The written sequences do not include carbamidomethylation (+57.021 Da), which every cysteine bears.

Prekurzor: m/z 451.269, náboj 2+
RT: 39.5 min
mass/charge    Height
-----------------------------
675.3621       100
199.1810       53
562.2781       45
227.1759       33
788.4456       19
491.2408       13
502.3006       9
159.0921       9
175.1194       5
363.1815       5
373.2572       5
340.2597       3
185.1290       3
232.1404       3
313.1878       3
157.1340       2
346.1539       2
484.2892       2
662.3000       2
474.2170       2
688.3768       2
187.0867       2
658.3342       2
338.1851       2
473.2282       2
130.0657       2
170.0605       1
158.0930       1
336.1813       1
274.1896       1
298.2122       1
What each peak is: 175.1194 [y1 +R]; 232.1404 [y2 +G]; 363.1815 [y3 +M]; 491.2408 [y4 +Q]; 562.2781 [y5 +A]; 675.3621 [y6 +L]; 338.1851 [y6^2+]; 788.4456 [y7 +L]; 227.1759 [b2 +IL]; 340.2597 [b3 +L]; 158.0930 [y1-NH3]; 346.1539 [y3-NH3]; 473.2282 [y4-H2O]; 474.2170 [y4-NH3]; 658.3342 [y6-NH3]; 199.1810 [a2]; 157.1340 [int LA-CO]; 185.1290 [int LA]; 298.2122 [int LLA]; 313.1878 [int LAQ]
Top candidate: ILLAQMGR [confident, 99%]
Mods: none | Monoisotopic mass: 900.5215 Da | Share of listed intensity explained: 89% | Measured neutral mass: 900.523 Da | Stretches of unproven order: none

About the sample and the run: The analysed material came from Homo sapiens. Fragment ions were generated by HCD.